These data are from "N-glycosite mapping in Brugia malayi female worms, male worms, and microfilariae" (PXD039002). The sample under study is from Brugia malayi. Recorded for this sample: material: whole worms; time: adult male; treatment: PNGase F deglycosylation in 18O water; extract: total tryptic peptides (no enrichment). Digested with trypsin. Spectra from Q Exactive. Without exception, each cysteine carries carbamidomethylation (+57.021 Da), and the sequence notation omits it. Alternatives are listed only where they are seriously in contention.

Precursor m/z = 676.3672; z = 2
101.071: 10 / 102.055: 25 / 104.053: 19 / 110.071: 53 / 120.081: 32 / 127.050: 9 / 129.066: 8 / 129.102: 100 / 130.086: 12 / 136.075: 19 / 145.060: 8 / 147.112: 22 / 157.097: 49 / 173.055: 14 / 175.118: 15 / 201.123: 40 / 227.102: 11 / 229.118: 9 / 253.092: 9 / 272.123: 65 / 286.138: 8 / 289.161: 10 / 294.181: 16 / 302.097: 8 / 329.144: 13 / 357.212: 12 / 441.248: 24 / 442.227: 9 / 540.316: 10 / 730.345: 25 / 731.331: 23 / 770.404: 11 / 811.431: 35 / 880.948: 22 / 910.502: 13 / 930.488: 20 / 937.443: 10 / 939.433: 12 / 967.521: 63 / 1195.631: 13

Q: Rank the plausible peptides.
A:
- GVDIGVGDVVFFK (confidence 99%)

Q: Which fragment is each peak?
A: 120.081 is imm(F), 129.102 is a2, 130.086 is y1-NH3, 145.060 is internal GD-CO, 147.112 is y1, 157.097 is b2, 173.055 is internal GD, 201.123 is internal DI-CO, 229.118 is internal DI, 272.123 is b3, 286.138 is internal DIG, 294.181 is y2, 329.144 is internal GVGD, 441.248 is y3, 442.227 is b5, 540.316 is y4, 811.431 is y7, 910.502 is y8, 967.521 is y9, 1195.631 is y11

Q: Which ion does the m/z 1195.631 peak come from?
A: Ion y11 is the peak at m/z 1195.631: the last 11 residues (DIGVGDVVFFK), charge 1+.